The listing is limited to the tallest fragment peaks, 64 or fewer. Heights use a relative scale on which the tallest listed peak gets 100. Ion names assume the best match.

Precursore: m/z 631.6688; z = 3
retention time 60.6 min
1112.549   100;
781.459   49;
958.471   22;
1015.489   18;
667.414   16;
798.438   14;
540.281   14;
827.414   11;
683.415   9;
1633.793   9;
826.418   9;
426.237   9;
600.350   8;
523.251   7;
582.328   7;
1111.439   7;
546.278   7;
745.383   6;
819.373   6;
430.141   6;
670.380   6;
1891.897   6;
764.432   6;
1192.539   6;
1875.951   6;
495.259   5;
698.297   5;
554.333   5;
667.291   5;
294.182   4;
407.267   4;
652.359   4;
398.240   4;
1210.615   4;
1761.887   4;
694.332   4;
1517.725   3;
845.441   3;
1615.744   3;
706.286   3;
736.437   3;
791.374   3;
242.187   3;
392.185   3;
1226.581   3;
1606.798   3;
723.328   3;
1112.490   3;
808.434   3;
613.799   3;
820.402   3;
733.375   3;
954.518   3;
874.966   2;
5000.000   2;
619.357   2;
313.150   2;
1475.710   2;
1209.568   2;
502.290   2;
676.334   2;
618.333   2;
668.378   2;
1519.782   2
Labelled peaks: 294.182 y2+ +FK; 407.267 y3+ +L; 683.415 y5+ +YL; 798.438 y6+ +D; 958.471 y7+ +C(cam); 1015.489 y8+ +G; 1112.549 y9+ +P; 1226.581 y10+ +N; 613.799 y10++; 826.418 y15++; 242.187 b2+ +LK; 554.333 b6+; 667.414 b7+ +L; 781.459 b8+ +N; 1209.568 y10-NH3+; 1633.793 y15-H2O+; 1761.887 y16-H2O+; 764.432 b8-NH3+; 313.150 internal PASG; 392.185 internal DYL; 426.237 internal PASGL; 430.141 internal PGC(cam)D; 540.281 internal PASGLN; 706.286 internal PGC(cam)DYL
Likeliest peptide: LKPASGLNPGC(cam)DYLLFK
Probability: 99%
Modifications: carbamidomethylation on C11 | Intensity explained: 65% | Cleavages seen: 10 of 16 | Residues the ladder does not order: L1-K2, P3-G6, Y13-L14, F16-K17

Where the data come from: Biological source: Adineta vaga. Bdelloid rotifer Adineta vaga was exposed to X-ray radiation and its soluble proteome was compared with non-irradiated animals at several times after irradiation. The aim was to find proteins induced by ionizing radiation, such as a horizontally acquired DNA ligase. Sample conditions: material: whole animal soluble protein extract. Digestion was done with trypsin. The experiment used timsTOF Pro as its mass spectrometer.